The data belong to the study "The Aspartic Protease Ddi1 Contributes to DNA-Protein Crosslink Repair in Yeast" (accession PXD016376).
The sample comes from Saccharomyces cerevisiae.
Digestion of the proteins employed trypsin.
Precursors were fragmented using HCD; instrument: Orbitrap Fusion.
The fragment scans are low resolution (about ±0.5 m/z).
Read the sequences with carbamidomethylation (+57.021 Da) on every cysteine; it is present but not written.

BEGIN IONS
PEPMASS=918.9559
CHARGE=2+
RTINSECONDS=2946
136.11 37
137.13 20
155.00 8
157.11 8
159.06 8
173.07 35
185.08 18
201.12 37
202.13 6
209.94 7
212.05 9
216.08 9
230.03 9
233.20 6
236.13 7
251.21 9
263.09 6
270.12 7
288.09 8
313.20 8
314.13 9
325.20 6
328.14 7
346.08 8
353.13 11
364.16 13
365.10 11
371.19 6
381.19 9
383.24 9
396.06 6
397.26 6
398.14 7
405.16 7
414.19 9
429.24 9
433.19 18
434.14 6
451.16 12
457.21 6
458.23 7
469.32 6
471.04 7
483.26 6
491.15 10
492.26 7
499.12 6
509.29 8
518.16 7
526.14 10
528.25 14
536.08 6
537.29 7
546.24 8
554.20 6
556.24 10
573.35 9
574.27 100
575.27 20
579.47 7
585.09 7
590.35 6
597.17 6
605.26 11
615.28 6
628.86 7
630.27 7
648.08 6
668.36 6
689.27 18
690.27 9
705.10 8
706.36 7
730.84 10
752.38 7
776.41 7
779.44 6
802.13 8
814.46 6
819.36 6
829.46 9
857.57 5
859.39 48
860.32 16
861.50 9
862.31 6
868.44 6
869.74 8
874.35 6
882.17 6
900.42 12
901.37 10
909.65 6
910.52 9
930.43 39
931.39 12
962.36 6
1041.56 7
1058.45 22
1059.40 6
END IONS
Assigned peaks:
- 136.11: Y immonium
- 173.07: a2
- 185.08: y1
- 201.12: b2
- 314.13: y2
- 346.08: b3-H2O
- 364.16: b3
- 433.19: b4-H2O
- 434.14: b4-H2O 13C
- 451.16: b4
- 546.24: b5-H2O
- 556.24: y4-H2O
- 574.27: y4
- 575.27: y4 13C
- 689.27: y5
- 690.27: y5 13C
- 779.44: b7
- 859.39: y7
- 860.32: y7 13C
- 868.44: y15^2
- 930.43: y8
- 931.39: y8 13C
- 1041.56: y9-NH3
- 1058.45: y9
- 1059.40: y9 13C
Potential peptides:
* TVYSLSQQAGLDPYER[+10.0083] | firm
Chemical formula: C74[13C]6H123N17[15N]4O28; Monoisotopic mass: 1835.8929 Da; Precursor mass error: +2.4 ppm; Matched intensity: 47%; Bonds covered: 11 of 15; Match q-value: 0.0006; Protein: Nucleoporin NUP84 (NUP84, P52891); Position in protein: 246-261; Species: Saccharomyces cerevisiae; Neutral mass: 1835.897 Da